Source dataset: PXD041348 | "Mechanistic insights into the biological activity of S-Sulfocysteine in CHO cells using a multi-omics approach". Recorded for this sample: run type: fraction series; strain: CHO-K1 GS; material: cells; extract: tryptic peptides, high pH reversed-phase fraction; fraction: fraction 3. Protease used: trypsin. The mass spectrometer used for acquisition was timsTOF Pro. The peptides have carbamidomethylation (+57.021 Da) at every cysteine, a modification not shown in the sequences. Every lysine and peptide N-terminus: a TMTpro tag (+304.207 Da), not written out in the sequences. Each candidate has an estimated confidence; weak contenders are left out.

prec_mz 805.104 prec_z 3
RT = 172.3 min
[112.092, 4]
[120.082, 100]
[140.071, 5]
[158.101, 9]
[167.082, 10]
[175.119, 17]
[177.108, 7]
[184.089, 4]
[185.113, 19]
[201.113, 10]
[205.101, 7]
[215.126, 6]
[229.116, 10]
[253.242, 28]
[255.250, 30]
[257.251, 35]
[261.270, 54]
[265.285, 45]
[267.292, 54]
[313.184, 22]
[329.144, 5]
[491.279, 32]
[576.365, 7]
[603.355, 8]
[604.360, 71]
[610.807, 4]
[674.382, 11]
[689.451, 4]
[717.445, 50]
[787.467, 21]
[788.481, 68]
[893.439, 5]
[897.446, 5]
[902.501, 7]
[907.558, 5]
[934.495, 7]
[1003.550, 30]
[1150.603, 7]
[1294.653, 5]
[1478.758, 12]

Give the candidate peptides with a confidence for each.
1) ADILAFPSSGFTDLAEIVSR: 0.99

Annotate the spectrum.
175.12,y1
603.36,y5
674.38,y6
787.47,y7
902.50,y8
1003.55,y9
1150.60,y10
1294.65,y12
1478.76,y14
491.28,b2
604.36,b3
717.45,b4
788.48,b5
576.37,a3
689.45,a4
229.12,internal DI
329.14,internal PSSG
120.08,imm F

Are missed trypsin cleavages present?
None.

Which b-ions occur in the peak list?
b2, b3, b4 and b5.

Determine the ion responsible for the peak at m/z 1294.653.
Ion y12 is the peak at m/z 1294.653: the last 12 residues (SGFTDLAEIVSR), charge 1+.

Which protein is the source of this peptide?
lysophospholipase (Pnpla6, A0A9J7JI58), residues 1265 to 1284 (shared; other genes: 1).